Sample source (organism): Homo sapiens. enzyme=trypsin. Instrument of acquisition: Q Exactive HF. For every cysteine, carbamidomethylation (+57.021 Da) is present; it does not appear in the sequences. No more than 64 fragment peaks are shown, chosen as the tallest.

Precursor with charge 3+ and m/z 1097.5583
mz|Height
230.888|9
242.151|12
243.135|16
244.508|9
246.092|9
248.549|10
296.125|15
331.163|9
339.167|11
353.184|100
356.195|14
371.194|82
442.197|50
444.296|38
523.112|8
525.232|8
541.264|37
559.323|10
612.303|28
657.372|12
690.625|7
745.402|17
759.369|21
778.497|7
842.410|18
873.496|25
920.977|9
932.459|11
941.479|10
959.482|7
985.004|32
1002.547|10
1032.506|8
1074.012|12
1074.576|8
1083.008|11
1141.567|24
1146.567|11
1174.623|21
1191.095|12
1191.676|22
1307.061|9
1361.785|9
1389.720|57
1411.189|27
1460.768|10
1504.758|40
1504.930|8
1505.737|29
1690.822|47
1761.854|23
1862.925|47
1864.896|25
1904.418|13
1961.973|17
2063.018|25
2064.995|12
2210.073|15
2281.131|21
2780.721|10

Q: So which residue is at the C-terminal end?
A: Residue: arginine (R).

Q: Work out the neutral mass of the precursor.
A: By the relation M = (m/z − 1.00728) × 3, M is 3289.653 Da.

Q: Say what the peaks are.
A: 444.296 = y4 | 559.323 = y5 +D | 745.402 = y6 +W | 873.496 = y7 +K | 1002.547 = y8 +E | 1174.623 = y10 +TA | 1389.720 = y12 +SQ | 1504.758 = y13 +D | 1690.822 = y14 +W | 1761.854 = y15 +A | 1862.925 = y16 +T | 1961.973 = y17 +V | 2063.018 = y18 +T | 2210.073 = y19 +F | 2281.131 = y20 +A | 1411.189 = y25++ | 243.135 = b2 +EL | 371.194 = b3 +Q | 353.184 = b3-H2O | 242.151 = internal LQ | 442.197 = internal PSEQ | 541.264 = internal PSEQV | 612.303 = internal PSEQVA

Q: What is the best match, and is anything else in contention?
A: ELQVPSEQVAFTVTAWDSQTAEKWDAVVR
Conf.: confident
Runners-up: n/a

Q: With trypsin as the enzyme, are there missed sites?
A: 1, on the C-terminal side of K23.

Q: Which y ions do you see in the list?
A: y4, y5, y6, y7, y8, y10, y12, y13, y14, y15, y16, y17, y18, y19, y20 and y25.